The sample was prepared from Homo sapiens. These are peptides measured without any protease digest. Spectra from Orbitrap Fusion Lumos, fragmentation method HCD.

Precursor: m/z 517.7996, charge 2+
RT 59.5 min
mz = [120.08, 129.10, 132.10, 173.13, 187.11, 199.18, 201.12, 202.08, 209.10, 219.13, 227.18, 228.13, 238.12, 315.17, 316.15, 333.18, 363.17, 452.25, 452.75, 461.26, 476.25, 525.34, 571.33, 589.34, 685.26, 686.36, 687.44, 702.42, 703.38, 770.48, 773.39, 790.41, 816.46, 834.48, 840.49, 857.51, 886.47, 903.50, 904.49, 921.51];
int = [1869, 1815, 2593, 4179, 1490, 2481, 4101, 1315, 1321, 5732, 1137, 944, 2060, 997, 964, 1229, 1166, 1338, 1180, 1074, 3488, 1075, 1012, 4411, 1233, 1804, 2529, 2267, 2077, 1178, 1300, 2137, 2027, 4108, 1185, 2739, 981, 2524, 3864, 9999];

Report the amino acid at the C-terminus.
Leucine or isoleucine, written L/I.

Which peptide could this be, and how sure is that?
ISM[Oxidation]KILNSL 99%

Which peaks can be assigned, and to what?
921.51 y(8), 219.13 y(2), 589.34 b(5), 173.13 a(2), 834.48 y(7), 201.12 b(2), 904.49 y(8)-NH3, 476.25 b(4), 857.51 y(8)-CH4SO, 132.10 y(1), 687.44 y(6), 903.50 b(8), 199.18 IL-CO internal, 702.42 b(6), 816.46 b(7), 452.25 b(8)++, 202.08 NS internal, 333.18 y(3), 452.75 y(8)-NH3++, 770.48 y(7)-CH4SO, 363.17 SM[Oxidation]K internal, 227.18 IL internal, 525.34 b(5)-CH4SO, 461.26 y(8)++, 571.33 b(5)-H2O, 315.17 y(3)-H2O, 886.47 b(8)-NH3, 316.15 y(3)-NH3, 228.13 LN internal

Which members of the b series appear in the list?
b2, b4, b5, b6, b7 and b8.